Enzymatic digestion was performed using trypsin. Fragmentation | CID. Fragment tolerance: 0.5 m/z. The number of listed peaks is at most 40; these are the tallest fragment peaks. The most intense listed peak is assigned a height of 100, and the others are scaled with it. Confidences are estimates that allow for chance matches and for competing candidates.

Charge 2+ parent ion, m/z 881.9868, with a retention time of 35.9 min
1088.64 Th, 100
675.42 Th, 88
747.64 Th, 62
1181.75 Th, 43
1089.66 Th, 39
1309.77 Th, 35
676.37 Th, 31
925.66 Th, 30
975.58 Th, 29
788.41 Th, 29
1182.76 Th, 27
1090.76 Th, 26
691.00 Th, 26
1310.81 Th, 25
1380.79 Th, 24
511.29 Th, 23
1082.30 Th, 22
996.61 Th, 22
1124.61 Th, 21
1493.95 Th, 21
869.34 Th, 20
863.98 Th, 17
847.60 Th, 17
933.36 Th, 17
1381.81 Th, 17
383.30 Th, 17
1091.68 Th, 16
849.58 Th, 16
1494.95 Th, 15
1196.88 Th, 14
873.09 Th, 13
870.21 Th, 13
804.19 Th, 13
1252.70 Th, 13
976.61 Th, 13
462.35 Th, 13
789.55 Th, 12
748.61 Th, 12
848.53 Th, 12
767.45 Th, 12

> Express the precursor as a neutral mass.
Evaluating 2 × (m/z − 1.00728) gives 1761.959 Da.

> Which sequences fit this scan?
1. [Carbamidomethyl]-VIIAGAGGAAHLPGMTAAK 85%
2. something else 15%

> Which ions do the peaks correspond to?
y7 at 675.42 | y8 at 788.41 | y9 at 925.66 | y10 at 996.61 | y12 at 1124.61 | y13 at 1181.75 | y14 at 1252.70 | y15 at 1309.77 | y16 at 1380.79 | y16^2 at 691.00 | y17 at 1493.95 | y17^2 at 747.64 | y18^2 at 804.19 | b3 at 383.30 | b5 at 511.29 | b9 at 767.45 | b11 at 975.58 | b12 at 1088.64 | parent-H2O^2 at 873.09 | y7 iso1 at 676.37 | y8 iso1 at 789.55 | b11 iso1 at 976.61 | b12 iso1 at 1089.66 | y13 iso1 at 1182.76 | y15 iso1 at 1310.81 | y16 iso1 at 1381.81 | y17 iso1 at 1494.95

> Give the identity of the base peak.
m/z 1088.64 is labelled b12, which refers to the first 12 residues (VIIAGAGGAAHL), charge 1+.